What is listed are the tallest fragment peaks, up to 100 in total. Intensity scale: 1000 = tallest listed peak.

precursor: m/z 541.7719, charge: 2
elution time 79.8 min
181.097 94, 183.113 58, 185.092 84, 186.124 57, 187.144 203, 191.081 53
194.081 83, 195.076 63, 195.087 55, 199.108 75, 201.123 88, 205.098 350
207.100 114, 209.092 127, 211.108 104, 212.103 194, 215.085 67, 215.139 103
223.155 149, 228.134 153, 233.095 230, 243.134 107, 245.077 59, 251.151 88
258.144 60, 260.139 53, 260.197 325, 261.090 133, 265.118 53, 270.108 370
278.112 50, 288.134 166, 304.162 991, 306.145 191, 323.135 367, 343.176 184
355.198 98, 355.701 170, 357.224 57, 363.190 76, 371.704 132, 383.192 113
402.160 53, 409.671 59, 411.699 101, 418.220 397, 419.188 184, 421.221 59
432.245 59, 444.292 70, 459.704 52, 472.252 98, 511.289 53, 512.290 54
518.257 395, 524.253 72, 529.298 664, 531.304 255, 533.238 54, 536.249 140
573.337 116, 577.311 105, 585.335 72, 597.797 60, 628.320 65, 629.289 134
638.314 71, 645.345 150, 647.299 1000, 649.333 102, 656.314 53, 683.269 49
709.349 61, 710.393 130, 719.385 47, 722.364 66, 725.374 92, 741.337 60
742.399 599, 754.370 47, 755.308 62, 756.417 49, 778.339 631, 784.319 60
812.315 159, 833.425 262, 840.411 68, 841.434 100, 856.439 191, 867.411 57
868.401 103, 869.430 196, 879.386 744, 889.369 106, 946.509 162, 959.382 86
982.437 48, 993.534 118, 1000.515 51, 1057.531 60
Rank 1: EPNPNLGWR, probability 99%
Modifications: none; Theoretical neutral mass: 1081.5305 Da; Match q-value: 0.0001; Source protein: Phosphoenolpyruvate-protein phosphotransferase (ptsI, Q8KFW6); Residues: 377-385; Organism: Chlorobaculum tepidum; Stretches of unproven order: E1-P2, G7-R9
Annotated peaks:
y6: 742.399
y3: 418.220
b3-H2O: 323.135
y4: 531.304
y7: 856.439
y5: 645.345
y6^2+: 371.704
b2-H2O: 209.092
y6-NH3: 725.374
y6-NH3^2+: 363.190
a2: 199.108
y5-NH3: 628.320
Looks chimeric with: VQTTHGPM(ox)NIPGDLK/3 at m/z 541.94, with b2 228.134, y2 260.197, y4 432.245, y5 529.298, b8 868.401, b9 982.437, y9 1000.515, y10 1057.531

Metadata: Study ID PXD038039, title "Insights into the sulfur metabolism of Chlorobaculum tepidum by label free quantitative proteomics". The sample is from Chlorobaculum tepidum TLS. Conditions of this sample: material: whole cell lysate; time: 20 hours post incubation. The enzyme used for digestion was trypsin. The technique used to fragment the peptides was HCD.